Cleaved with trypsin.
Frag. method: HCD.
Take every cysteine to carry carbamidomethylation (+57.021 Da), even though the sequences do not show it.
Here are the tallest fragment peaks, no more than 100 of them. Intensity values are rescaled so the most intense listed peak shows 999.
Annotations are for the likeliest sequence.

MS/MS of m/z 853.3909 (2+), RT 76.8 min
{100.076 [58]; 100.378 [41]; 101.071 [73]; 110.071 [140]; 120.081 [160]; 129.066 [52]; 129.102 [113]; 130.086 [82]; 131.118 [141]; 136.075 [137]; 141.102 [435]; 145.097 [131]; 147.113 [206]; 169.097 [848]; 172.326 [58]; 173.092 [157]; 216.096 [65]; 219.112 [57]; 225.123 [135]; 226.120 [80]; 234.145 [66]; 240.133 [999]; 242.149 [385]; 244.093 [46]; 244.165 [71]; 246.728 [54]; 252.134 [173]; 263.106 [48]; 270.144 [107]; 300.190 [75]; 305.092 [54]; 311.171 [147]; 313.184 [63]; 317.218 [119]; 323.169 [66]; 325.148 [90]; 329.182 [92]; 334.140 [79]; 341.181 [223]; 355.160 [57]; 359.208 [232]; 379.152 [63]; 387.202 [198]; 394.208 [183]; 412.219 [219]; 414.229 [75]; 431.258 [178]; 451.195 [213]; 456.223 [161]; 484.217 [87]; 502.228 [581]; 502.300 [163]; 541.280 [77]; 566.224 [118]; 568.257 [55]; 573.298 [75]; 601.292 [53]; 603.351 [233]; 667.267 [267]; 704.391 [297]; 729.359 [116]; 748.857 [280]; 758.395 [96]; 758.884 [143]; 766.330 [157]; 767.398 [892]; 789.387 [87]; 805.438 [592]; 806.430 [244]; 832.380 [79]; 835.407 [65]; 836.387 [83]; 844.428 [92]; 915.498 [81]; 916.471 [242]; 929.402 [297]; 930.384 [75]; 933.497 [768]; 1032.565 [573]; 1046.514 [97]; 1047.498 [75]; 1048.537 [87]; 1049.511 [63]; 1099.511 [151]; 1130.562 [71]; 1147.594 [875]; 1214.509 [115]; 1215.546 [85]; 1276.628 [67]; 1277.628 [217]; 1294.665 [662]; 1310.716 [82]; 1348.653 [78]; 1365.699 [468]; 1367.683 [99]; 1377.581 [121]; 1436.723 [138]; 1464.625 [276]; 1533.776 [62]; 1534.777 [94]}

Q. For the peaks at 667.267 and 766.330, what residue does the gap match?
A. The gap is 99.063, which matches valine (V), residue mass 99.068.

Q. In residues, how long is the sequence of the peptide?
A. Length: 15 residues.

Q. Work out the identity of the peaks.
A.
m/z 101.07: imm(Q)
m/z 129.10: y1-H2O
m/z 130.09: y1-NH3
m/z 136.08: imm(Y)
m/z 147.11: y1
m/z 225.12: b2-NH3
m/z 234.15: y2
m/z 242.15: b2
m/z 311.17: b3-H2O
m/z 329.18: b3
m/z 451.20: y4
m/z 566.22: y5
m/z 667.27: y6
m/z 766.33: y7
m/z 929.40: y8
m/z 1099.51: y10
m/z 1377.58: y12
m/z 1464.63: y13

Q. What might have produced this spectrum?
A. IQSYDGLYVTDGCSK
Confidence: almost certain
Not ruled out: none found

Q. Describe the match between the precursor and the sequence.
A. Calc. m/z 853.3905, error +0.4 ppm.

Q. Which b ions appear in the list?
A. b2 and b3.

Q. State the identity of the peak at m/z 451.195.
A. You are looking at y4 at m/z 451.195, which corresponds to the last 4 residues (GCSK), charge 1+.